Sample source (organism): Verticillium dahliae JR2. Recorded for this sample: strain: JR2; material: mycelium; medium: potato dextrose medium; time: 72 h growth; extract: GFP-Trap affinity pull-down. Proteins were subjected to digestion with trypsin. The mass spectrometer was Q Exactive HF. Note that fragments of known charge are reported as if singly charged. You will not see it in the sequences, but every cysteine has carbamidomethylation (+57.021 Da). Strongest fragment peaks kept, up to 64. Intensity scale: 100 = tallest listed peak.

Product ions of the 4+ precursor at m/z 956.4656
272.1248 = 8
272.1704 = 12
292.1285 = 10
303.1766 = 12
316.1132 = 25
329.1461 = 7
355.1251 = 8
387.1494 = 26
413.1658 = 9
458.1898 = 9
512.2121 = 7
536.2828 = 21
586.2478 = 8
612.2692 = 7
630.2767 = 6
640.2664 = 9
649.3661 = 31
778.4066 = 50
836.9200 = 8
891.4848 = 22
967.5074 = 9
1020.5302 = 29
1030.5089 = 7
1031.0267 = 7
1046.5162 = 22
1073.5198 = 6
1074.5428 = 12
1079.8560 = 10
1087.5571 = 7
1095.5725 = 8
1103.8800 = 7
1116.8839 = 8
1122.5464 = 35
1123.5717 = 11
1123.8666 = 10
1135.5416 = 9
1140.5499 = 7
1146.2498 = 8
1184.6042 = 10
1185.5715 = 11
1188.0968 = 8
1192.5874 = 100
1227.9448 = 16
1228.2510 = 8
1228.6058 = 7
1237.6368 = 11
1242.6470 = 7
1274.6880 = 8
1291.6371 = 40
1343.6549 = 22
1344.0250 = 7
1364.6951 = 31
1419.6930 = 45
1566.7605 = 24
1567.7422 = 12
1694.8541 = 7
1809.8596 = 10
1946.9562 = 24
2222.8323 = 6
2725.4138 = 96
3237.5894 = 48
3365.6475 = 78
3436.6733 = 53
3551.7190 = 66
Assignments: 272.17 [y2 +PR], 536.28 [y4 +TY], 649.37 [y5 +I], 778.41 [y6 +E], 891.48 [y7 +I], 1020.53 [y8 +E], 1135.54 [y9 +D], 1192.59 [y10 +G], 1291.64 [y11 +V], 1419.69 [y12 +Q], 1566.76 [y13 +F], 1694.85 [y14 +K], 1809.86 [y15 +D], 1946.96 [y16 +H], 1030.51 [y17^2 +L], 3237.59 [y29], 1079.86 [y29^3], 3365.65 [y31 +GA], 1122.55 [y31^3], 3436.67 [y32 +A], 1146.25 [y32^3], 1184.60 [y33^3 +D], 272.12 [b3 +AAE], 387.15 [b4 +D], 458.19 [b5 +A], 586.25 [b7 +GA], 3551.72 [b34], 1228.61 [y21-NH3^2], 316.11 [internal-AED]
Rank 1: AAEDAGATSADHPGVVSNILHDKFQVGDEIEITYPR (prob. 99%)
Calculated mass: 3821.8497 Da
Precursor mass error: -4.3 ppm
Matched intensity: 65%
Bond coverage: 19 of 35
Taxon: Verticillium dahliae
Order not fixed by the main ion series: A1-E3, G6-A7, T8-I19, T33-Y34, P35-R36